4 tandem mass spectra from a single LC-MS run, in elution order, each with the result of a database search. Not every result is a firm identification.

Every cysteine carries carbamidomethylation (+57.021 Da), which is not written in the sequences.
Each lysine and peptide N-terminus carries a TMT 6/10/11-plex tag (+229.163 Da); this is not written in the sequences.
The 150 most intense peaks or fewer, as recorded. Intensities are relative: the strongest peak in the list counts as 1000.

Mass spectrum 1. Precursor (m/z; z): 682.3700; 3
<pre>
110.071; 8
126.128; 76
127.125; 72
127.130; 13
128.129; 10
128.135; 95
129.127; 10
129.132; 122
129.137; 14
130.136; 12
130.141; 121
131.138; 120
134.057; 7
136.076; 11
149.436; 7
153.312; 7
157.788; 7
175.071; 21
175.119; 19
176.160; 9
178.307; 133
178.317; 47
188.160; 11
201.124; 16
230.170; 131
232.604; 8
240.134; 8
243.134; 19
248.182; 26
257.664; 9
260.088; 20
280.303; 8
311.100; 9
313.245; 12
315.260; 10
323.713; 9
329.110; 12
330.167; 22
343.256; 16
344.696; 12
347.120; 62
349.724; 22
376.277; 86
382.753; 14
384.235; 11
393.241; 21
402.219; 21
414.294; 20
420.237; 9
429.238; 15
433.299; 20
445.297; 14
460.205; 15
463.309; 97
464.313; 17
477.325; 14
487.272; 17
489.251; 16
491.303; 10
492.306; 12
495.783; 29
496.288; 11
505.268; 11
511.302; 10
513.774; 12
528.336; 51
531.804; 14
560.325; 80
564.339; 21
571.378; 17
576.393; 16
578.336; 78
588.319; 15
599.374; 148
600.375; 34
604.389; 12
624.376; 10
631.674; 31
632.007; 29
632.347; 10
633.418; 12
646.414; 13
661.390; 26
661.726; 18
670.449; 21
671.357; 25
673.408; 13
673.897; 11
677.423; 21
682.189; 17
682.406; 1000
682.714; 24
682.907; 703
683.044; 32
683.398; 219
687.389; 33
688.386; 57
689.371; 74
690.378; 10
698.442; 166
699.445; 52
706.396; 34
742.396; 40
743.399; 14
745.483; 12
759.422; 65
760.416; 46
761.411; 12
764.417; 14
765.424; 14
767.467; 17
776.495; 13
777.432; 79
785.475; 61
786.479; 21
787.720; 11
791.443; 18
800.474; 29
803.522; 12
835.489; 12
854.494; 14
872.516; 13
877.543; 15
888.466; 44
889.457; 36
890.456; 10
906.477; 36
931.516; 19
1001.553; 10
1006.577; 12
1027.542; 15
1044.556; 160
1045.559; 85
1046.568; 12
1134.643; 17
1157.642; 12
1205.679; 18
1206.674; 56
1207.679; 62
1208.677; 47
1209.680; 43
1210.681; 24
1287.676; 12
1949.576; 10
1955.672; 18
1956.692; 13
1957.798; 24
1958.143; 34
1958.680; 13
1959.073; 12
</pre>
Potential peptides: no peptide assigned

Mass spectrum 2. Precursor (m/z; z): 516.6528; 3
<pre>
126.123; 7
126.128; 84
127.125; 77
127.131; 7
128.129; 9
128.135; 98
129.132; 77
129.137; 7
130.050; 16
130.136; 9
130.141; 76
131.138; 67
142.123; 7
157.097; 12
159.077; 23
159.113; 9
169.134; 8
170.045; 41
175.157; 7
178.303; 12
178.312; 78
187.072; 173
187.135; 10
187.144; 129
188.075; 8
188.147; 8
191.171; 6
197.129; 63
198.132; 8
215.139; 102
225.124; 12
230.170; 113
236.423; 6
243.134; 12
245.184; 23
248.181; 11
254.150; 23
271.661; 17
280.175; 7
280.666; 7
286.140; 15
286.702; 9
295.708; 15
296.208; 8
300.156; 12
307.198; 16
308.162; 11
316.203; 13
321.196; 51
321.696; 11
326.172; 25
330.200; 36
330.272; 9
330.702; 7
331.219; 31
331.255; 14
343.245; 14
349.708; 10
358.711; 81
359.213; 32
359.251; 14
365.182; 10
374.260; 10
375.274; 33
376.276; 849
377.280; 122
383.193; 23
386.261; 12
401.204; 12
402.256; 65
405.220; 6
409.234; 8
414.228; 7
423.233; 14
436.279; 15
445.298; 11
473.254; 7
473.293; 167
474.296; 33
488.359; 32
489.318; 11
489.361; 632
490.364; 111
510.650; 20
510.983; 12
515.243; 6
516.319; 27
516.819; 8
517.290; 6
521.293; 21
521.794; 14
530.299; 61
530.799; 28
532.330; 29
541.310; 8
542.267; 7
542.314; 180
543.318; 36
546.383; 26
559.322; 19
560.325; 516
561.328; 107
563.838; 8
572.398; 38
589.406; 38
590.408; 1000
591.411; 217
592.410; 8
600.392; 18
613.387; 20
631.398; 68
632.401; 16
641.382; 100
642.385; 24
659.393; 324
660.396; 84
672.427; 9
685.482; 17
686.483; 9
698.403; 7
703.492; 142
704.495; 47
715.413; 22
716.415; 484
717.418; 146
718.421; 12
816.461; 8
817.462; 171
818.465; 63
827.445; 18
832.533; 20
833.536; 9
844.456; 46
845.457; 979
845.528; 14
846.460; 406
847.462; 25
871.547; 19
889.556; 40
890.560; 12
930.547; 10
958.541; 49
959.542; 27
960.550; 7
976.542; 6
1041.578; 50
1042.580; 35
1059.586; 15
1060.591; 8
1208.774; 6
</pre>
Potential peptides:
  TAASVGEITLK | 99%
Mods: only the fixed ones
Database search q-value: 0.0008
Interpreted peaks: 126.12: reporter, 126.13: reporter, 127.13: reporter, 127.13: reporter, 128.13: reporter, 128.14: reporter, 129.13: reporter, 129.14: reporter, 130.14: reporter, 130.14: reporter, 131.14: reporter, 157.10: internal VG, 159.08: internal AS, 187.07: internal GE, 187.14: internal IT-CO, 188.08: internal GE isotope, 188.15: internal IT-CO isotope, 197.13: internal IT-H2O, 198.13: internal IT-H2O isotope, 215.14: internal IT, 225.12: internal EI-H2O, 230.17: intact tag, 243.13: internal EI, 245.18: y2++, 286.14: internal VGE, 286.70: y3-H2O++, 295.71: y3++, 296.21: y3++ isotope, 300.16: internal GEI, 331.22: b1+, 343.25: y4-H2O++, 359.25: y1-NH3+, 374.26: a2+, 376.28: y1+, 377.28: y1+ isotope, 401.20: internal GEIT, 402.26: b2+, 436.28: y6-H2O++, 445.30: a3+, 473.29: b3+, 474.30: b3+ isotope, 489.36: y2+, 490.36: y2+ isotope, 510.65: precursor-H2O+++, 510.98: precursor-H2O+++ isotope, 532.33: a4+, 542.31: b4-H2O+, 543.32: b4-H2O+ isotope, 560.33: b4+, 561.33: b4+ isotope, 572.40: y3-H2O+, 590.41: y3+, 591.41: y3+ isotope, 592.41: y3+ 2nd isotope, 631.40: a5+, 632.40: a5+ isotope, 641.38: b5-H2O+, 642.39: b5-H2O+ isotope, 659.39: b5+, 660.40: b5+ isotope, 685.48: y4-H2O+, 686.48: y4-H2O+ isotope, 698.40: b6-H2O+, 703.49: y4+, 704.50: y4+ isotope, 716.42: b6+, 717.42: b6+ isotope, 718.42: b6+ 2nd isotope, 817.46: a7+, 818.47: a7+ isotope, 827.45: b7-H2O+, 832.53: y5+, 833.54: y5+ isotope, 845.46: b7+, 846.46: b7+ isotope, 847.46: b7+ 2nd isotope, 871.55: y6-H2O+, 889.56: y6+, 890.56: y6+ isotope, 930.55: a8+, 958.54: b8+, 959.54: b8+ isotope, 960.55: b8+ 2nd isotope, 1041.58: b9-H2O+, 1042.58: b9-H2O+ isotope, 1059.59: b9+, 1060.59: b9+ isotope

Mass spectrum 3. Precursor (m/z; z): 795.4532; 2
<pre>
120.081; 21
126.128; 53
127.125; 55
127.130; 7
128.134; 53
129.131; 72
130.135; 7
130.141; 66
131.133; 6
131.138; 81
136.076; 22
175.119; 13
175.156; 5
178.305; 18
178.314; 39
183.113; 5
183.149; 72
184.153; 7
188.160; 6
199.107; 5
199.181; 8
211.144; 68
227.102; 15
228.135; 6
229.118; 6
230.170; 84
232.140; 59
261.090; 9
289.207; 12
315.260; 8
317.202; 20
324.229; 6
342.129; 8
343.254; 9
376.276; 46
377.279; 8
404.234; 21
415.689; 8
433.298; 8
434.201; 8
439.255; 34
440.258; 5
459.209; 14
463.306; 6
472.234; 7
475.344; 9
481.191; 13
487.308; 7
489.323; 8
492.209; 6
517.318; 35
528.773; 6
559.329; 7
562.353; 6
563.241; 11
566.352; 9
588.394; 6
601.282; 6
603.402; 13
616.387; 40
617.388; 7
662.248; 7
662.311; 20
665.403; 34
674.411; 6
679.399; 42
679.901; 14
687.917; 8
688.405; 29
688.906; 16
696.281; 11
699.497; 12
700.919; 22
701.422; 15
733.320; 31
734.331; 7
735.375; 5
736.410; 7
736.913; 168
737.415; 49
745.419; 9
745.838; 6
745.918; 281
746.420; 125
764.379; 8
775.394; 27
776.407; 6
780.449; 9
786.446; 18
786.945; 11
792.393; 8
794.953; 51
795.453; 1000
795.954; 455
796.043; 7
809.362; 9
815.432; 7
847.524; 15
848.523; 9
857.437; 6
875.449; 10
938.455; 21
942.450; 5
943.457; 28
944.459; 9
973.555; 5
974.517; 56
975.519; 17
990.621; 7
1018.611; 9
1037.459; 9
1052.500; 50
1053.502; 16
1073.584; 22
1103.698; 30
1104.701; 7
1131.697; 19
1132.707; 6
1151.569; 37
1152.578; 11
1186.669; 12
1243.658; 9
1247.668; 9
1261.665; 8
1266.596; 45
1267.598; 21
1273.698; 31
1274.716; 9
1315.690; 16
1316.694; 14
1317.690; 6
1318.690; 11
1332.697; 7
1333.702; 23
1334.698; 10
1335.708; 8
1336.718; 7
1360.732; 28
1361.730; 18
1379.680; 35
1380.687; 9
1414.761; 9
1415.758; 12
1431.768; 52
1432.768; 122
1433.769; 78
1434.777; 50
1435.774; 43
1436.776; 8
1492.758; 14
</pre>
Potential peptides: unidentified

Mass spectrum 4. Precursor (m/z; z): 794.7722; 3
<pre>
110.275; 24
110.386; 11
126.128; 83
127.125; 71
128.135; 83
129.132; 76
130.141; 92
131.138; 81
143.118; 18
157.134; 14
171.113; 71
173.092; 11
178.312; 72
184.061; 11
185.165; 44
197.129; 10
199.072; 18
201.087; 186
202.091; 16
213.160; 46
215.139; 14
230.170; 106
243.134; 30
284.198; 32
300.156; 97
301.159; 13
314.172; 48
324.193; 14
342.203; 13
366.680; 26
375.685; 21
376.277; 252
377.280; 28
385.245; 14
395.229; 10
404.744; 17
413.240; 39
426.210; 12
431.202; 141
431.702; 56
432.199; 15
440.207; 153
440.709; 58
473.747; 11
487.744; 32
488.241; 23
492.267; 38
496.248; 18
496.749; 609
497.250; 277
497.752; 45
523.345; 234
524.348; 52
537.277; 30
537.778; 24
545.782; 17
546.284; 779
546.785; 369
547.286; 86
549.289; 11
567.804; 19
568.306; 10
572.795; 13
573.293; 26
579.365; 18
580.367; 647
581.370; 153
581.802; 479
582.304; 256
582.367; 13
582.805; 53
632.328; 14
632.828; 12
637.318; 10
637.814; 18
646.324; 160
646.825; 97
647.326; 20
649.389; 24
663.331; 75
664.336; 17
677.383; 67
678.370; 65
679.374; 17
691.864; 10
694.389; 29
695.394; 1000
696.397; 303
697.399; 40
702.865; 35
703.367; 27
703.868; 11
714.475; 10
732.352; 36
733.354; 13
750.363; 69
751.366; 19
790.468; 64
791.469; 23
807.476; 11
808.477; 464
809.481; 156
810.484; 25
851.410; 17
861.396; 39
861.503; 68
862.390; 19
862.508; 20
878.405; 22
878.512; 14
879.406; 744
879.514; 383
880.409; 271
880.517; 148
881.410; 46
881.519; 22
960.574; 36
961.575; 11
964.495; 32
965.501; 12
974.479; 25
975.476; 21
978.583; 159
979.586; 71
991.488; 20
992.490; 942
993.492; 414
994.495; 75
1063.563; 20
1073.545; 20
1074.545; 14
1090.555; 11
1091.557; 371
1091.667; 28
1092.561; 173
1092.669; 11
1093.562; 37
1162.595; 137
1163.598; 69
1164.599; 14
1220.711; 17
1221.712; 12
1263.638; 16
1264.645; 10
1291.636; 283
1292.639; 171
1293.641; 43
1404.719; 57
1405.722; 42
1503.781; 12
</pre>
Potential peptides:
  FDGNSELVAELVALN(deam)GFK | 99%
Mods: deamidation on N15
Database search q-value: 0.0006
Interpreted peaks: 126.13: reporter, 127.13: reporter, 128.14: reporter, 129.13: reporter, 130.14: reporter, 131.14: reporter, 143.12: internal VA-CO, 171.11: internal VA, 173.09: internal AE-CO, 185.17: internal LV-CO, 201.09: internal AE, 202.09: internal AE isotope, 213.16: internal LV, 215.14: internal EL-CO, 230.17: intact tag, 243.13: internal EL, 284.20: internal LVA, 300.16: internal VAE, 301.16: internal VAE isotope, 314.17: internal AEL, 324.19: internal ELV-H2O, 342.20: internal ELV, 376.28: y1+, 377.28: y1+ isotope, 404.74: y5++, 413.24: internal ELVA, 492.27: b2+, 523.35: y2+, 524.35: y2+ isotope, 549.29: b3+, 580.37: y3+, 581.37: y3+ isotope, 663.33: b4+, 664.34: b4+ isotope, 677.38: y4-H2O+, 678.37: y4-NH3+, 679.37: y4-NH3+ isotope, 695.39: y4+, 696.40: y4+ isotope, 697.40: y4+ 2nd isotope, 732.35: b5-H2O+, 733.35: b5-H2O+ isotope, 750.36: b5+, 751.37: b5+ isotope, 808.48: y5+, 809.48: y5+ isotope, 810.48: y5+ 2nd isotope, 851.41: a6+, 861.40: b6-H2O+, 879.41: b6+, 879.51: y6+, 880.41: b6+ isotope, 880.52: y6+ isotope, 881.41: b6+ 2nd isotope, 881.52: y6+ 2nd isotope, 964.50: a7+, 965.50: a7+ isotope, 974.48: b7-H2O+, 975.48: b7-H2O+ isotope, 978.58: y7+, 979.59: y7+ isotope, 992.49: b7+, 993.49: b7+ isotope, 994.50: b7+ 2nd isotope, 1063.56: a8+, 1073.55: b8-H2O+, 1074.55: b8-H2O+ isotope, 1091.56: b8+, 1091.67: y8+, 1092.56: b8+ isotope, 1092.67: y8+ isotope, 1093.56: b8+ 2nd isotope, 1162.60: b9+, 1163.60: b9+ isotope, 1164.60: b9+ 2nd isotope, 1220.71: y9+, 1221.71: y9+ isotope, 1263.64: a10+, 1264.65: a10+ isotope, 1291.64: b10+, 1292.64: b10+ isotope, 1293.64: b10+ 2nd isotope, 1404.72: b11+, 1405.72: b11+ isotope, 1503.78: b12+

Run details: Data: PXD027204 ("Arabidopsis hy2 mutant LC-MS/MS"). The sample comes from Arabidopsis thaliana. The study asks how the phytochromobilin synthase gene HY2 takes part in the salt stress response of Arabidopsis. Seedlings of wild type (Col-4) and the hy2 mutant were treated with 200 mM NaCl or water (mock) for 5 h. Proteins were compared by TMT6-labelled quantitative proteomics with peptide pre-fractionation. The sample: strain: Col-4; material: seedlings; genotype: wild type; medium: half-strength Murashige and Skoog, 1% sucrose, agar; fraction: 5. Proteins were proteolysed with trypsin. Acquisition details: instrument Orbitrap Fusion Lumos, fragmentation HCD.